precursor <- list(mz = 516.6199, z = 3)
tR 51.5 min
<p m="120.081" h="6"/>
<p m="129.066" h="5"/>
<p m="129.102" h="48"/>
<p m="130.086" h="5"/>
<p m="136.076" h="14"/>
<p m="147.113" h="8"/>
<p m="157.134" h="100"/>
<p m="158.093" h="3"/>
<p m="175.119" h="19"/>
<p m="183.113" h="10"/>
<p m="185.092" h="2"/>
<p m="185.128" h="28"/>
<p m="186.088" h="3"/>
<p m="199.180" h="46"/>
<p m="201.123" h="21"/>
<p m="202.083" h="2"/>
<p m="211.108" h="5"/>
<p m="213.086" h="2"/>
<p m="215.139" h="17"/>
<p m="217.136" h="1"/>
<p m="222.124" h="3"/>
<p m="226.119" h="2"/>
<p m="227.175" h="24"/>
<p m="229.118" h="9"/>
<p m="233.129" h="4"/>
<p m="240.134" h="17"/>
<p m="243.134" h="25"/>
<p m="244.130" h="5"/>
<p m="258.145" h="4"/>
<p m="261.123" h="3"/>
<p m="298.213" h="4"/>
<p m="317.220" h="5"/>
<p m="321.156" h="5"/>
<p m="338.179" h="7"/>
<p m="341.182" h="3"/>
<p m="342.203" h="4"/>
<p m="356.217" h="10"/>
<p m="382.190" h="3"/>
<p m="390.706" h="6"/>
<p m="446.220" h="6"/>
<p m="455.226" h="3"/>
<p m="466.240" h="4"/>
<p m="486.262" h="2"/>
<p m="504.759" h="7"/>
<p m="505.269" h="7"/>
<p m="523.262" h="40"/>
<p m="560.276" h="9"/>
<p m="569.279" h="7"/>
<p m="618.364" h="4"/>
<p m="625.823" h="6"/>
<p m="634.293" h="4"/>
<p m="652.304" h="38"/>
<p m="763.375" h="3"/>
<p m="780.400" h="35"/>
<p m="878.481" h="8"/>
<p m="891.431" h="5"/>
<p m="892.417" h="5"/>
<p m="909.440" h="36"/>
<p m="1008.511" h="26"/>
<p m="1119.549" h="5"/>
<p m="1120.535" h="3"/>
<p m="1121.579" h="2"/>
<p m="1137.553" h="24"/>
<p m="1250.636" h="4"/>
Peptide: AIIIEVEKEGQYR
Confidence: confident, 99%
Runners-up: nothing close
Mods: none
Calculated monoisotopic mass: 1546.8355 Da
Intensity explained: 82%
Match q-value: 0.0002
Protein: Iron compound ABC transporter, periplasmic iron compound-binding protein, putative (TDE_0758, Q73PN9)
Location: 214-226
Organism: Treponema denticola
Order not fixed by the main ion series: A1-I2
Marked peaks:
<p m="120.081" h="6"/> "unassigned"
<p m="129.066" h="5"/> "unassigned"
<p m="129.102" h="48"/> "unassigned"
<p m="130.086" h="5"/> "unassigned"
<p m="136.076" h="14"/> "imm. Y"
<p m="147.113" h="8"/> "unassigned"
<p m="157.134" h="100"/> "a2"
<p m="158.093" h="3"/> "y1-NH3"
<p m="175.119" h="19"/> "y1"
<p m="183.113" h="10"/> "unassigned"
<p m="185.092" h="2"/> "unassigned"
<p m="185.128" h="28"/> "b2"
<p m="186.088" h="3"/> "int(GQ)"
<p m="199.180" h="46"/> "int(II-CO)"
<p m="201.123" h="21"/> "int(EV-CO)"
<p m="202.083" h="2"/> "unassigned"
<p m="211.108" h="5"/> "int(EV-H2O)"
<p m="213.086" h="2"/> "unassigned"
<p m="215.139" h="17"/> "int(IE-CO)"
<p m="217.136" h="1"/> "unassigned"
<p m="222.124" h="3"/> "unassigned"
<p m="226.119" h="2"/> "unassigned"
<p m="227.175" h="24"/> "int(II)"
<p m="229.118" h="9"/> "int(EV)"
<p m="233.129" h="4"/> "unassigned"
<p m="240.134" h="17"/> "int(EK-H2O)"
<p m="243.134" h="25"/> "int(IE)"
<p m="244.130" h="5"/> "unassigned"
<p m="258.145" h="4"/> "int(EK)"
<p m="261.123" h="3"/> "unassigned"
<p m="298.213" h="4"/> "b3"
<p m="317.220" h="5"/> "unassigned"
<p m="321.156" h="5"/> "y2-NH3"
<p m="338.179" h="7"/> "y2"
<p m="341.182" h="3"/> "unassigned"
<p m="342.203" h="4"/> "int(IEV)"
<p m="356.217" h="10"/> "int(IIE)"
<p m="382.190" h="3"/> "y6-NH3^2"
<p m="390.706" h="6"/> "y6^2"
<p m="446.220" h="6"/> "y7-H2O^2"
<p m="455.226" h="3"/> "y7^2"
<p m="466.240" h="4"/> "y3"
<p m="486.262" h="2"/> "unassigned"
<p m="504.759" h="7"/> "y8^2"
<p m="505.269" h="7"/> "unassigned"
<p m="523.262" h="40"/> "y4"
<p m="560.276" h="9"/> "y9-H2O^2"
<p m="569.279" h="7"/> "y9^2"
<p m="618.364" h="4"/> "unassigned"
<p m="625.823" h="6"/> "y10^2"
<p m="634.293" h="4"/> "y5-H2O"
<p m="652.304" h="38"/> "y5"
<p m="763.375" h="3"/> "y6-NH3"
<p m="780.400" h="35"/> "y6"
<p m="878.481" h="8"/> "unassigned"
<p m="891.431" h="5"/> "y7-H2O"
<p m="892.417" h="5"/> "y7-NH3"
<p m="909.440" h="36"/> "y7"
<p m="1008.511" h="26"/> "y8"
<p m="1119.549" h="5"/> "y9-H2O"
<p m="1120.535" h="3"/> "y9-NH3"
<p m="1121.579" h="2"/> "unassigned"
<p m="1137.553" h="24"/> "y9"
<p m="1250.636" h="4"/> "y10"

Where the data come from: Organism: Treponema denticola ATCC 35405. Sample conditions: strain: ATCC 35405. Cleaved with trypsin. Instrument of acquisition: Q Exactive.